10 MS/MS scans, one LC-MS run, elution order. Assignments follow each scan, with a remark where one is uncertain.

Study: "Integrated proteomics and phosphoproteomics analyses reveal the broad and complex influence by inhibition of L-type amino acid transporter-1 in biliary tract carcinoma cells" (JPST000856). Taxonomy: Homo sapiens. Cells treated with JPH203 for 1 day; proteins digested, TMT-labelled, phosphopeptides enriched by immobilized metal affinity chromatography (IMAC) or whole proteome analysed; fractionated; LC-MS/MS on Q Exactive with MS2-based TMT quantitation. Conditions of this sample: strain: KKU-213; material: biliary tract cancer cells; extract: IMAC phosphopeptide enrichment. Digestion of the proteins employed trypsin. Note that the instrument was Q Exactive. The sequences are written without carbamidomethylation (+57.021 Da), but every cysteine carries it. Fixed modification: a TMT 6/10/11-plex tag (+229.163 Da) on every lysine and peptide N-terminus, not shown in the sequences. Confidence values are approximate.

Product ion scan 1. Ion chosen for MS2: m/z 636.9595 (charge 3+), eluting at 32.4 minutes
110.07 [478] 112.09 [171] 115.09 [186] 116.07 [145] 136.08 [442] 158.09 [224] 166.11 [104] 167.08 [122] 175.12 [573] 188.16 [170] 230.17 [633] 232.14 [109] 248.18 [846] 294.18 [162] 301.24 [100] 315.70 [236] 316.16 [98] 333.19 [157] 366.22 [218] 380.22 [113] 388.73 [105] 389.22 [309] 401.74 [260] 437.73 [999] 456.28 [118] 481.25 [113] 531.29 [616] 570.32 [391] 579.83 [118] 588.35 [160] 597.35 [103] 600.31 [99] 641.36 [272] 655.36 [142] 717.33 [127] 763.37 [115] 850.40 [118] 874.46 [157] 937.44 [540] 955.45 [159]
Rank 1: RSNATN(+0.98)S(+79.97)SYSPTTGR - 60%; or RSNATNSSYS(+79.97)PTTGR via the M+1 peak - 30%
Taxon: Homo sapiens
Ion assignments, assuming the first: 112.09 Imm-R-NH3, 136.08 Imm-Y, 158.09 y1-NH3, 175.12 y1, 230.17 intact tag, 232.14 y2, 294.18 b3(2+), 316.16 y3-NH3, 333.19 y3, 380.22 b5(2+), 437.73 b6(2+), 456.28 b2-NH3, 531.29 y5, 570.32 b3-NH3, 600.31 y6-H2O, 641.36 b4-NH3, 763.37 y7-H2O, 850.40 y8-H2O, 874.46 b6, 937.44 y9-H3PO4

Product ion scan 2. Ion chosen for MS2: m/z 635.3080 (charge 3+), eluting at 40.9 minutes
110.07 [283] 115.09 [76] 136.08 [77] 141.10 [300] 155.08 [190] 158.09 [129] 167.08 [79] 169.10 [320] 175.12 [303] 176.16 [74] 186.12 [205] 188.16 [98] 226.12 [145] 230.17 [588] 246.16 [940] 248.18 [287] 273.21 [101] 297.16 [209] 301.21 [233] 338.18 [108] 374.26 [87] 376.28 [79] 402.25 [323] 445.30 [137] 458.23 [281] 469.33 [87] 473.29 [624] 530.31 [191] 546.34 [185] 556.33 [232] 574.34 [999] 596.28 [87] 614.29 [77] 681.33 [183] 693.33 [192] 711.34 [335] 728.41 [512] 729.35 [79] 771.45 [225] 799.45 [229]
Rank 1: ATATPGAPAQPSS(+79.97)PDAR - 75%; or ATATPGAPAQPS(+79.97)SPDAR - 25%
The fragments leave the site open.
Taxon: Homo sapiens
Ion assignments, assuming the first: 141.10 internal-AP-CO, 155.08 internal-PG, 158.09 y1-NH3, 169.10 internal-AP, 175.12 y1, 226.12 internal-QP, 230.17 intact tag, 246.16 y2, 273.21 a1, 297.16 internal-PAQ, 301.21 b1, 374.26 a2, 402.25 b2, 445.30 a3, 458.23 y4, 473.29 b3, 546.34 a4, 556.33 b4-H2O, 574.34 b4, 614.29 y6-H3PO4, 711.34 y7-H3PO4, 728.41 b6, 771.45 a7, 799.45 b7

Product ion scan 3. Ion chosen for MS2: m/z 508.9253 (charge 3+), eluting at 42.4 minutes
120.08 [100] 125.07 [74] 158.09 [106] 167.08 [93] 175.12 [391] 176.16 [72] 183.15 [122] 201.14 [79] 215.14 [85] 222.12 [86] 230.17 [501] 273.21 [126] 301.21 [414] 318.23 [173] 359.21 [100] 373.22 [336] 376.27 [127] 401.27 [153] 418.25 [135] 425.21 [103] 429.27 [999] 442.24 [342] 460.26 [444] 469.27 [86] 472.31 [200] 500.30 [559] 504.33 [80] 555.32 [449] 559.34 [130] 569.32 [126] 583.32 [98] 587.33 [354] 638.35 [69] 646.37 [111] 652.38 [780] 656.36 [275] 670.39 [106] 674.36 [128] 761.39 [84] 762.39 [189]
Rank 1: AQASSTPLS(+79.97)PTR - 98%
Taxon: Homo sapiens
Ion assignments: 158.09 y1-NH3, 175.12 y1, 230.17 intact tag, 273.21 a1, 301.21 b1, 373.22 y3, 401.27 a2, 429.27 b2, 442.24 y4-H3PO4, 472.31 a3, 500.30 b3, 555.32 y5-H3PO4, 559.34 a4, 569.32 b4-H2O, 587.33 b4, 646.37 a5, 652.38 y6-H3PO4, 656.36 b5-H2O, 674.36 b5

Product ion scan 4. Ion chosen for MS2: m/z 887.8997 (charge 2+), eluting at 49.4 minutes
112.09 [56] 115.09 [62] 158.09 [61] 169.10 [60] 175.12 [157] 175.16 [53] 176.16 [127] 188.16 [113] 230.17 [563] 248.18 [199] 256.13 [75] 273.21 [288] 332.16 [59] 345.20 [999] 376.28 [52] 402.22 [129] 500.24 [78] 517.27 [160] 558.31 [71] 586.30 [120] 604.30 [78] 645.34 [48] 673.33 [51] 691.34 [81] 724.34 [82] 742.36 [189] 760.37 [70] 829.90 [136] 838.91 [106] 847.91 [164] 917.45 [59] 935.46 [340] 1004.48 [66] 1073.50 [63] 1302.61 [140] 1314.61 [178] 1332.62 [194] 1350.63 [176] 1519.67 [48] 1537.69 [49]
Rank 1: N(+0.98)GPS(+79.97)SSPFSSPASSR - 90%
Ion assignments: 112.09 Imm-R-NH3, 158.09 y1-NH3, 169.10 internal-PA, 175.12 y1, 230.17 intact tag, 256.13 internal-SPA, 332.16 y3-NH3, 345.20 b1, 402.22 b2, 500.24 y5-NH3, 517.27 y5, 604.30 y6, 673.33 y7-H2O, 691.34 y7, 742.36 b6-H3PO4, 838.91 precursor-H3PO4(2+), 917.45 y9-H2O, 935.46 y9, 1004.48 y10-H2O, 1332.62 y14-H3PO4

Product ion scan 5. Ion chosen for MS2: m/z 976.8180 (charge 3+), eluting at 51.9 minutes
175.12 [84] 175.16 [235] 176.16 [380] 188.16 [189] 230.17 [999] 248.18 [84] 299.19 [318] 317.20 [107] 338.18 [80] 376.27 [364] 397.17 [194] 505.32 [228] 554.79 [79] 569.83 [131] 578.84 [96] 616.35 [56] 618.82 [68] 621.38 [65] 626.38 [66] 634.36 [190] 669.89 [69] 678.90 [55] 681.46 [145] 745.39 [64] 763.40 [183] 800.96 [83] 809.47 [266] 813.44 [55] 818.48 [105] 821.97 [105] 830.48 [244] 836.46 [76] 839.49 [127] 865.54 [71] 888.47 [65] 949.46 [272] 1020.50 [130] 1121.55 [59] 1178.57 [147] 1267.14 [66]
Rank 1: S(+79.97)PKQEAGISEGQGTAGEEEEK - 99%
Taxon: Homo sapiens
Ion assignments: 230.17 intact tag, 376.27 y1, 397.17 b1, 505.32 y2, 554.79 b5(2+), 569.83 b7-H3PO4(2+), 616.35 y3-H2O, 618.82 b7(2+), 626.38 b8-H3PO4(2+), 634.36 y3, 669.89 b9-H3PO4(2+), 745.39 y4-H2O, 763.40 y4, 949.46 y6, 1020.50 y7, 1121.55 y8, 1178.57 y9

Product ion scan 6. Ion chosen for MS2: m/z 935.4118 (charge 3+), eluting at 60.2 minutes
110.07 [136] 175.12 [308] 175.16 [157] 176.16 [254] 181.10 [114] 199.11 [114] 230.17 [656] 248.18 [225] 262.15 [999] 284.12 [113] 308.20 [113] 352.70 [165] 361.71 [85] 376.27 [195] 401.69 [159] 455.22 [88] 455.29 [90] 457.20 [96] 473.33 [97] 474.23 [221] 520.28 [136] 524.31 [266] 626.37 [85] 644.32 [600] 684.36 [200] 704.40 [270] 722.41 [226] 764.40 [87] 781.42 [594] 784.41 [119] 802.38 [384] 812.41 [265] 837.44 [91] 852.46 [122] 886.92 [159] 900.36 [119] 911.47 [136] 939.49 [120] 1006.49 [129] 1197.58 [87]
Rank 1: S(+79.97)RS(+79.97)PT(+79.97)PPSSAGLGSNSAPPIPDSR - 60%; or S(+79.97)RS(+79.97)PTPPSS(+79.97)AGLGSNSAPPIPDSR - 5%; or S(+79.97)RS(+79.97)PTPPS(+79.97)SAGLGSNSAPPIPDSR - 5%
The fragments leave the site open.
Ion assignments, assuming the first: 175.12 y1, 230.17 intact tag, 262.15 y2, 308.20 internal-PPI, 455.29 b2-H3PO4, 457.20 y4-NH3, 474.23 y4, 520.28 internal-PPIPD, 684.36 y6, 764.40 y7-NH3, 781.42 y7, 852.46 y8, 900.36 b5-H3PO4, 939.49 y9, 1197.58 y12

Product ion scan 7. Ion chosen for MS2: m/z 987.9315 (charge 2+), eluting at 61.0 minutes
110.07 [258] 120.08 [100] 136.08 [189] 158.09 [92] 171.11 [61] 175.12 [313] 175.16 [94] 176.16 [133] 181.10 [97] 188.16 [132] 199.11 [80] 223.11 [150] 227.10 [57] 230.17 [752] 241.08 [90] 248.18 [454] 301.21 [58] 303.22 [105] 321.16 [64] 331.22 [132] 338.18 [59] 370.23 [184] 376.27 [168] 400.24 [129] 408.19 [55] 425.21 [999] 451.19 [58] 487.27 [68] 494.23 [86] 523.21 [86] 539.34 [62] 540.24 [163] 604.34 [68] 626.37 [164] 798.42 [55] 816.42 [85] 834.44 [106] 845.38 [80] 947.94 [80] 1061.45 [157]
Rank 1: TSSTLDSEGT(+79.97)FN(+0.98)SYR - 80%
Ion assignments: 120.08 Imm-F, 136.08 Imm-Y, 158.09 y1-NH3, 175.12 y1, 230.17 intact tag, 303.22 a1, 321.16 y2-NH3, 331.22 b1, 338.18 y2, 400.24 b2-H2O, 408.19 y3-NH3, 425.21 y3, 487.27 b3-H2O, 523.21 y4-NH3, 540.24 y4, 816.42 b6-H2O, 834.44 b6

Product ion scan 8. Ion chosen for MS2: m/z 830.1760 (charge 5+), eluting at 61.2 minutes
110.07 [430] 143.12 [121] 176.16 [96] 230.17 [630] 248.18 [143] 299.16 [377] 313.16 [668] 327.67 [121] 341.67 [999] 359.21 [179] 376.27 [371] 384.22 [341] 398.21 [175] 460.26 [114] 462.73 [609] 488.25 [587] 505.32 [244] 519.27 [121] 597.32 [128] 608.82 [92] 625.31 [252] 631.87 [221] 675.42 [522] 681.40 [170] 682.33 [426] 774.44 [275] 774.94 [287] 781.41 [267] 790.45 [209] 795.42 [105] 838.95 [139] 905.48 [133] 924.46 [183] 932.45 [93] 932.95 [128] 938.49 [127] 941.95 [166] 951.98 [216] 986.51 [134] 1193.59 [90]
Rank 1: EEHGIELSS(+79.97)PRHS(+79.97)DNPS(+79.97)EEGEVKDDGLEK - 65%; or EEHGIELS(+79.97)SPRHS(+79.97)DNPS(+79.97)EEGEVKDDGLEK - 10%; or EEHGIELS(+79.97)S(+79.97)PRHSDNPS(+79.97)EEGEVKDDGLEK - 5%
The fragments leave the site open.
Ion assignments, assuming the first: 110.07 Imm-H, 230.17 intact tag, 313.16 b3(2+), 341.67 b4(2+), 359.21 b1, 376.27 y1, 398.21 b5(2+), 460.26 a2, 462.73 b6(2+), 488.25 b2, 505.32 y2, 519.27 b7(2+), 597.32 a3, 625.31 b3, 631.87 y7(2+), 675.42 y4, 681.40 y8(2+), 682.33 b4, 774.44 y10(2+), 774.94 y10(2+) isotope, 790.45 y5, 795.42 b5, 838.95 y11(2+), 905.48 y6, 924.46 b6, 986.51 y14-H3PO4(2+), 1193.59 b9-H3PO4

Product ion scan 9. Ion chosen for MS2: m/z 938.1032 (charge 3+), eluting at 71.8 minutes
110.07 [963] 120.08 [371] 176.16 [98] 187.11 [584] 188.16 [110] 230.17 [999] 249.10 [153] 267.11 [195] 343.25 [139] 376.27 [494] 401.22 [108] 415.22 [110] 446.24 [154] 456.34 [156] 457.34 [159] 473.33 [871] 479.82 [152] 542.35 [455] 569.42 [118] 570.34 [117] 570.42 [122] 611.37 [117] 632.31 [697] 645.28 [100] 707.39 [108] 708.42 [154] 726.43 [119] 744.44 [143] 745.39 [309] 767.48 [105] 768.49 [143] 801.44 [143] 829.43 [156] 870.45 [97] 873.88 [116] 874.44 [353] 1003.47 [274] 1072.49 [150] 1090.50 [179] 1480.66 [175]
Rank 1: SEADLEESFNEHELEPSS(+79.97)PK - 95%
Taxon: Homo sapiens
Ion assignments: 110.07 Imm-H, 120.08 Imm-F, 230.17 intact tag, 249.10 internal-EH-H2O, 267.11 internal-EH, 376.27 y1, 446.24 b2, 473.33 y2, 542.35 y3-H3PO4, 632.31 b4, 726.43 y5-H3PO4, 745.39 b5, 873.88 b13(2+), 874.44 b6, 1003.47 b7, 1072.49 b8-H2O, 1090.50 b8, 1480.66 b11

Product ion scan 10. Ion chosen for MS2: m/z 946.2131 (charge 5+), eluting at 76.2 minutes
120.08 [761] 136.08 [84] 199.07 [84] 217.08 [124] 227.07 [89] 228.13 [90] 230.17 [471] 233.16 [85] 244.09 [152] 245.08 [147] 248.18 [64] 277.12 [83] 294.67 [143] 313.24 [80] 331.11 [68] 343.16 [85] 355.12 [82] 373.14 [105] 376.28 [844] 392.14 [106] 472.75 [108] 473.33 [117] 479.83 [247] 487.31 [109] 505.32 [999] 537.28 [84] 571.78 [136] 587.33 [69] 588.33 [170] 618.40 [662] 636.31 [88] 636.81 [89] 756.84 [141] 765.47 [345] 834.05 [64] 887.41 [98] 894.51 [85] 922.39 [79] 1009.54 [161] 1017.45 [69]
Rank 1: RSDVQEES(+79.97)EGSDTDDNKDS(+79.97)AAFEDNEVQDEFLEK via the M+2 peak - 35%; or RSDVQEES(+79.97)EGS(+79.97)DTDDNKDSAAFEDNEVQDEFLEK via the M+2 peak - 30%; or RSDVQEES(+79.97)EGSDT(+79.97)DDNKDSAAFEDNEVQDEFLEK via the M+2 peak - 25%
The fragments leave the site open.
Taxon: Homo sapiens
Ion assignments, assuming the first: 120.08 Imm-F, 199.07 internal-DT-H2O, 217.08 internal-DT, 227.07 internal-ED-H2O, 228.13 internal-VQ, 230.17 intact tag, 244.09 internal-NE, 245.08 internal-ED, 277.12 internal-FE, 294.67 b3(2+), 343.16 internal-DVQ, 355.12 internal-QDE-H2O, 373.14 internal-QDE, 376.28 y1, 392.14 internal-FED, 472.75 b6(2+), 487.31 y2-H2O, 505.32 y2, 537.28 b7(2+), 571.78 b8-H3PO4(2+), 588.33 b3, 618.40 y3, 636.31 b9-H3PO4(2+), 636.81 b9-H3PO4(2+) isotope, 765.47 y4, 894.51 y5, 1009.54 y6